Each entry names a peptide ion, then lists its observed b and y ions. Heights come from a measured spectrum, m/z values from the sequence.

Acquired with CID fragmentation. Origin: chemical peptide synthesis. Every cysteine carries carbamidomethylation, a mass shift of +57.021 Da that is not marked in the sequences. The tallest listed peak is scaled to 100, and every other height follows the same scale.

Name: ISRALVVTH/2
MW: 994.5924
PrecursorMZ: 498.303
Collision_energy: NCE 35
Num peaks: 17
156.077 30 y1
257.124 28 y2
320.711 1 b6(2+)
356.193 14 y3
357.224 6 b3
398.245 3 y7(2+)
420.769 6 b8(2+)
428.262 2 b4
441.761 16 y8(2+)
455.261 31 y4
541.346 9 b5
568.345 4 y5
639.382 6 y6
640.414 35 b6
739.482 83 b7
840.530 100 b8
882.516 1 y8

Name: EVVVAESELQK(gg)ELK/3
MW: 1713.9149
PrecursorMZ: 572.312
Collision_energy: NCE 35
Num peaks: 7
436.764 1 y6(2+)
501.285 1 y7(2+)
544.801 12 y8(2+)
609.322 17 y9(2+)
644.841 100 y10(2+)
694.375 50 y11(2+)
743.909 11 y12(2+)

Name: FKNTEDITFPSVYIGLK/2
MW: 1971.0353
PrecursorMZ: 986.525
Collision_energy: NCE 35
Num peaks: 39
317.218 4 y3
390.214 2 b3
430.302 4 y4
475.235 1 b8(2+)
491.261 1 b4
512.297 4 y9(2+)
593.366 13 y5
620.304 9 b5
640.812 2 b11(2+)
690.346 2 b12(2+)
692.434 2 y6
735.331 13 b6
741.398 1 y13(2+)
771.877 3 b13(2+)
779.466 6 y7
791.922 1 y14(2+)
828.419 2 b14(2+)
848.415 29 b7
856.930 5 b15(2+)
876.519 100 y8
912.991 10 y16(2+)
913.472 7 b16(2+)
949.463 23 b8
1023.587 42 y9
1096.531 48 b9
1124.635 67 y10
1193.584 3 b10
1237.719 32 y11
1280.616 2 b11
1352.746 32 y12
1379.684 10 b12
1481.789 10 y13
1542.747 6 b13
1582.836 10 y14
1655.832 11 b14
1696.879 15 y15
1712.853 2 b15
1824.974 1 y16
1825.937 3 b16

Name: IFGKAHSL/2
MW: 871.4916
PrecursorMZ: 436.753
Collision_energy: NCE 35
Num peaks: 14
219.134 8 y2
261.160 25 b2
306.677 4 y6(2+)
318.181 2 b3
327.690 2 b6(2+)
356.193 2 y3
371.206 19 b7(2+)
380.211 70 y7(2+)
517.313 1 b5
555.325 2 y5
612.346 100 y6
654.372 13 b6
741.404 3 b7
759.415 22 y7

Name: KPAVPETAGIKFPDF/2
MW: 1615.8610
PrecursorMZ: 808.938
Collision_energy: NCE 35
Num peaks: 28
281.113 2 y2
297.192 1 b3
378.166 43 y3
396.261 25 b4
525.234 31 y4
546.824 3 b11(2+)
611.311 24 y11(2+)
620.358 40 b12(2+)
622.356 5 b6
653.329 18 y5
660.845 1 y12(2+)
668.885 8 b13(2+)
723.404 3 b7
726.398 49 b14(2+)
744.890 14 y14(2+)
766.413 2 y6
794.441 7 b8
823.435 3 y7
851.462 3 b9
894.472 4 y8
964.546 29 b10
995.520 5 y9
1092.641 36 b11
1221.615 100 y11
1239.710 51 b12
1320.683 7 y12
1391.721 8 y13
1488.773 4 y14